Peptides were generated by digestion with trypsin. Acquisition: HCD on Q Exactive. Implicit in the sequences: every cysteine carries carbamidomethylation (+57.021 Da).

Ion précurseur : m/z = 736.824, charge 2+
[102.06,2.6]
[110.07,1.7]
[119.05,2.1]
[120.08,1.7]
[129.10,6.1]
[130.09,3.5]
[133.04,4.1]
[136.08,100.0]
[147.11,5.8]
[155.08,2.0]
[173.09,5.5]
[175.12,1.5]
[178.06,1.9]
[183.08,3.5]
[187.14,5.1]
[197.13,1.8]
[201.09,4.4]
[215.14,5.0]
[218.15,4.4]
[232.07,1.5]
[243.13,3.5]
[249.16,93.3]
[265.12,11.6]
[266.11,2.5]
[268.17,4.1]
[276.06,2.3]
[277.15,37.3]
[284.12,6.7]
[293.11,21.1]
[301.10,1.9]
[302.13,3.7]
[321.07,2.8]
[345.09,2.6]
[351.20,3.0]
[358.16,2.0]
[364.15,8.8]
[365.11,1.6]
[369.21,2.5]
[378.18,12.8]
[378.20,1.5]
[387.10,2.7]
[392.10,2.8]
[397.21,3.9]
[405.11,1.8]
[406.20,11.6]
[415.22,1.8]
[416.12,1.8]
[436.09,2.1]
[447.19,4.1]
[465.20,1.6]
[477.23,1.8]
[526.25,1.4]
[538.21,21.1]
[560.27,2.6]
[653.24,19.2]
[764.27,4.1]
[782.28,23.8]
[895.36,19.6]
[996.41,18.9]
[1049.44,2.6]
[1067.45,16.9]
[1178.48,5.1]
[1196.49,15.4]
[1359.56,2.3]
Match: IYEATLEDCCAK
ID confidence: 50%
Runners-up: LYEATLEDCCAK (confidence 50%)
Observed mass: 1471.633 Da
Fragment ions for the first candidate:
y1: 147.11
y2: 218.15
y3: 378.18
y4: 538.21
y5: 653.24
y6: 782.28
y7: 895.36
y8: 996.41
y9: 1067.45
y10: 1196.49
y11: 1359.56
b2: 277.15
b3: 406.20
b4: 477.23
y1-H2O: 129.10
y1-NH3: 130.09
y6-H2O: 764.27
y9-H2O: 1049.44
y10-H2O: 1178.48
b5-H2O: 560.27
a2: 249.16
a3: 378.20
AT-H2O internal: 155.08
AT internal: 173.09
EA-H2O internal: 183.08
TL-CO internal: 187.14
TL-H2O internal: 197.13
EA internal: 201.09
TL internal: 215.14
CA internal: 232.07
LE internal: 243.13
YE-CO internal: 265.12
DC internal: 276.06
EAT-H2O internal: 284.12
YE internal: 293.11
EAT internal: 302.13
CC internal: 321.07
LED internal: 358.16
YEA internal: 364.15
EDC-H2O internal: 387.10
CCA internal: 392.10
EDC internal: 405.11
EATL internal: 415.22
DCC internal: 436.09
YEAT internal: 465.20
E immonium: 102.06
C(cam) immonium: 133.04
Y immonium: 136.08